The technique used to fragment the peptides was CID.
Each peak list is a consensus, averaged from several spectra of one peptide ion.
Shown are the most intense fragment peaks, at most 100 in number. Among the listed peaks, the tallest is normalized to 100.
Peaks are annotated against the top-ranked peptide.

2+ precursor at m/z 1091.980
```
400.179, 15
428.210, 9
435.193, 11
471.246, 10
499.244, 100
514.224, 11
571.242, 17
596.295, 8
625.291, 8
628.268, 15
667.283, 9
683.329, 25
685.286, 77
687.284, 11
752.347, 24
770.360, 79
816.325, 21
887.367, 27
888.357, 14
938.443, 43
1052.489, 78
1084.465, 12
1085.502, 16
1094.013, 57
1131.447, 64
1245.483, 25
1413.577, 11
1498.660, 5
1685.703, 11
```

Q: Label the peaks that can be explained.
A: 514.22 (y(5)), 571.24 (y(6) +G), 628.27 (y(7) +G), 685.29 (y(8) +G), 816.33 (y(9) +M), 887.37 (y(10) +A), 1131.45 (y(12) +PM[Oxidation]), 1245.48 (y(13) +N), 1413.58 (y(15) +PA), 428.21 (b(4)), 499.24 (b(5) +A), 596.30 (b(6) +P), 683.33 (b(7) +S), 770.36 (b(8) +S), 938.44 (b(10) +PA), 1052.49 (b(11) +N), 1498.66 (b(15)), 667.28 (y(8)-H2O), 752.35 (b(8)-H2O), 471.25 (a(5)), 400.18 (int. AEQA), 888.36 (y(10) isotope)

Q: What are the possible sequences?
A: VAEQAPSSPANPM[Oxidation]AMGGGSGFGF - 99%

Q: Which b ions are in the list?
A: b4, b5, b6, b7, b8, b10, b11 and b15.